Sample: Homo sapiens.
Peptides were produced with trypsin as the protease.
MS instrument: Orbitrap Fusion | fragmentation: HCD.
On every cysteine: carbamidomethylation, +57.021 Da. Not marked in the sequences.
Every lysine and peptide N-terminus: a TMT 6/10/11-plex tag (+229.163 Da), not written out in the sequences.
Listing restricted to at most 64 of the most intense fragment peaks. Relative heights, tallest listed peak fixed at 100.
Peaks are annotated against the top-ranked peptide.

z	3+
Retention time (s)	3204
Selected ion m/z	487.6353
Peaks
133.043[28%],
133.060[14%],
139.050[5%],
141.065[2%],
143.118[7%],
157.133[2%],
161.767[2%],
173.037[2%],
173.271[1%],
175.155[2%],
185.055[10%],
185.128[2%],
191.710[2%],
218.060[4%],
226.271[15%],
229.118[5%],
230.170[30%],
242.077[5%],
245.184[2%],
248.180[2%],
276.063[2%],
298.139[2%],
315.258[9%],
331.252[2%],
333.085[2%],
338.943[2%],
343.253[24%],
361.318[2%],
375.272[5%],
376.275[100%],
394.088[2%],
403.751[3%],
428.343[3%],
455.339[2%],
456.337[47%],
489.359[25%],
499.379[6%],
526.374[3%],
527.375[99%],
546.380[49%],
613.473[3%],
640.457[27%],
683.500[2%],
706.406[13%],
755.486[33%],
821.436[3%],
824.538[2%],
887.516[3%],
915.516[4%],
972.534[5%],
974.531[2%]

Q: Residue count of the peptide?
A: 9 residues.

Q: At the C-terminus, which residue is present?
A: Lysine, written K.

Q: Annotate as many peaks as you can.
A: 376.275 -> y(1); 489.359 -> y(2); 245.184 -> y(2)²⁺; 546.380 -> y(3); 706.406 -> y(4); 821.436 -> y(5); 343.253 -> b(1); 456.337 -> b(2); 527.375 -> b(3); 640.457 -> b(4); 755.486 -> b(5); 915.516 -> b(6); 972.534 -> b(7); 315.258 -> a(1); 428.343 -> a(2); 499.379 -> a(3); 887.516 -> a(6); 157.133 -> int(LA-CO); 185.128 -> int(LA); 218.060 -> int(CG); 229.118 -> int(LD); 276.063 -> int(DC); 333.085 -> int(DCG); 133.043 -> imm C(cam); 230.170 -> tag ion

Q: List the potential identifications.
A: ILALDCGLK (99%)